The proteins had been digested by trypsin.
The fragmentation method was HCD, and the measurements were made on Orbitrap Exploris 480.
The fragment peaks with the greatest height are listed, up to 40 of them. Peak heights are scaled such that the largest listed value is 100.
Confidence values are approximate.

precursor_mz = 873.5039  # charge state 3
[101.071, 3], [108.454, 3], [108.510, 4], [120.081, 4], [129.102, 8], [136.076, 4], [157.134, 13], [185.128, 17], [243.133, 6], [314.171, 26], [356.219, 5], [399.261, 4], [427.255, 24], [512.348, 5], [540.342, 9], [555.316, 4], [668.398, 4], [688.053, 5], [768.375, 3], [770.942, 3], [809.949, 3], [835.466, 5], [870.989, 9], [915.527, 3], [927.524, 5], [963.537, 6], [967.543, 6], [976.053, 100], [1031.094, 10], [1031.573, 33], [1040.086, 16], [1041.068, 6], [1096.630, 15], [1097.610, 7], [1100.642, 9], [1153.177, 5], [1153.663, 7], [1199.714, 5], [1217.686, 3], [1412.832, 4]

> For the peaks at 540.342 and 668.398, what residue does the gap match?
Between the peaks lies a gap of 128.056, matching glutamine (Q), for which the residue mass is 128.059.

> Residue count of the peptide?
Residue count: 25.

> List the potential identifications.
ALELLQPLAEQGGVVGKEAKELIGR - high

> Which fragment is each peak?
immonium Q at 101.07, a2 at 157.13, b2 at 185.13, internal LE at 243.13, b3 at 314.17, internal LEL at 356.22, a4 at 399.26, b4 at 427.26, a5 at 512.35, b5 at 540.34, b6 at 668.40, y15^2+ at 770.94, y16^2+ at 835.47, y17^2+ at 870.99, y8 at 915.53, y18^2+ at 927.52, y19-NH3^2+ at 967.54, y19^2+ at 976.05, y20-NH3^2+ at 1031.57, y20^2+ at 1040.09, y21^2+ at 1096.63, y10 at 1100.64, y22^2+ at 1153.18, y11 at 1199.71, y23^2+ at 1217.69, y14 at 1412.83